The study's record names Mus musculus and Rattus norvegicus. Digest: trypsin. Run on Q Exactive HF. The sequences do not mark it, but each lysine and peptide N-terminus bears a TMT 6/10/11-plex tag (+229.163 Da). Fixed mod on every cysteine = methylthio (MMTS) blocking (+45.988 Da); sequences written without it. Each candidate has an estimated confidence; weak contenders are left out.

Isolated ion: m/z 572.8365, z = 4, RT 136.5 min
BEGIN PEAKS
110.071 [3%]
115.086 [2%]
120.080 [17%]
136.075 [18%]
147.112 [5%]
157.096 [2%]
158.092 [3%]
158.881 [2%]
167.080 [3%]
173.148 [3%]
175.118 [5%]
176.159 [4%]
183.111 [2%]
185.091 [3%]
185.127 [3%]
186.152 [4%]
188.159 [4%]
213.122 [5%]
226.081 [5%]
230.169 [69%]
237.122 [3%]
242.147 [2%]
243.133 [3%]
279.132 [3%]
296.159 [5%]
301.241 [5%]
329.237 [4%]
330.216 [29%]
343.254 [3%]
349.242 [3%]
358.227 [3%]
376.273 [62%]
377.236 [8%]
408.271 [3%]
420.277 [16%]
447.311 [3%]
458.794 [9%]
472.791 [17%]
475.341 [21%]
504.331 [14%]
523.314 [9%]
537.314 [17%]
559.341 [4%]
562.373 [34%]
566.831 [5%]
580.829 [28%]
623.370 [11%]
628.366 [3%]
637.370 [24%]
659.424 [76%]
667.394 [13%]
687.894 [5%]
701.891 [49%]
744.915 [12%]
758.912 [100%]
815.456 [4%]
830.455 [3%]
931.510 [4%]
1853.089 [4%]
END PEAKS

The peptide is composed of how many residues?
14 residues.

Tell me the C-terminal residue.
The residue is lysine (K).

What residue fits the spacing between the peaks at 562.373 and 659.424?
Between the peaks lies a gap of 97.051, matching proline (P), for which the residue mass is 97.053.

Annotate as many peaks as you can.
y1 at 376.273 | y2 at 475.341 | y3 at 562.373 | y4 at 659.424 | y4(2+) at 330.216 | b1 at 329.237 | b3(2+) at 408.271 | b4(2+) at 472.791 | b5(2+) at 537.314 | b6(2+) at 580.829 | b7(2+) at 637.370 | b8(2+) at 701.891 | b9(2+) at 758.912 | b10(2+) at 815.456 | b7-H2O(2+) at 628.366 | a1 at 301.241 | internal-PS-CO at 157.096 | internal-PS-H2O at 167.080 | internal-PS at 185.091 | internal-LE at 243.133 | cleaved tag at 230.169

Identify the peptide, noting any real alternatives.
VKEEESLENIPSVK
Chance of being right: 99%
Other contenders: none